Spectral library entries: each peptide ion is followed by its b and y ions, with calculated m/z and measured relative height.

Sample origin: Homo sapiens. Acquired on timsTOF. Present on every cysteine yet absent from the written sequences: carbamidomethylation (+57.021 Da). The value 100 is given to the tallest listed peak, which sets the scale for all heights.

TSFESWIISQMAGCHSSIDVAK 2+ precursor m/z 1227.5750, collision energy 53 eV
BEGIN PEAKS
317.2183	41 (y3)
432.2453	68 (y4)
545.3293	76 (y5)
738.3093	76 (b6)
851.3934	100 (b7)
964.4775	42 (b8)
1051.5095	51 (b9)
1073.5044	46 (y10)
1144.5415	44 (y11)
1179.5681	46 (b10)
1603.7567	57 (y15)
END PEAKS

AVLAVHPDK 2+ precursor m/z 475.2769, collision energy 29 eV
BEGIN PEAKS
262.1397	18 (y2)
284.1969	12 (b3)
355.2340	22 (b4)
359.1925	59 (y3)
496.2514	26 (y4)
591.3613	12 (b6)
595.3198	36 (y5)
666.3569	27 (y6)
779.4410	100 (y7)
803.4410	6 (b8)
878.5094	9 (y8)
END PEAKS

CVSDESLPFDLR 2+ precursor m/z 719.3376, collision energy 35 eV
BEGIN PEAKS
260.1064	56 (b2)
288.2030	71 (y2)
403.2299	39 (y3)
462.1653	46 (b4)
591.2079	77 (b5)
647.3511	100 (y5)
678.2399	50 (b6)
760.4352	38 (y6)
791.3240	66 (b7)
847.4672	57 (y7)
976.5098	38 (y8)
1091.5367	46 (y9)
1150.4722	29 (b10)
1178.5688	69 (y10)
1277.6372	23 (y11)
END PEAKS

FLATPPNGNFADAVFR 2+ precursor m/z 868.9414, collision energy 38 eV
BEGIN PEAKS
261.1598	67 (b2)
332.1969	84 (b3)
421.2558	45 (y3)
433.2445	51 (b4)
492.2929	30 (y4)
530.2973	27 (b5)
607.3198	46 (y5)
678.3569	100 (y6)
741.3930	29 (b7)
825.4254	28 (y7)
996.4897	34 (y9)
1059.5258	22 (b10)
1110.5327	19 (y10)
1130.5629	21 (b11)
1207.5854	66 (y11)
1304.6382	79 (y12)
1405.6859	20 (y13)
1476.7230	24 (y14)
1562.7638	21 (b15)
END PEAKS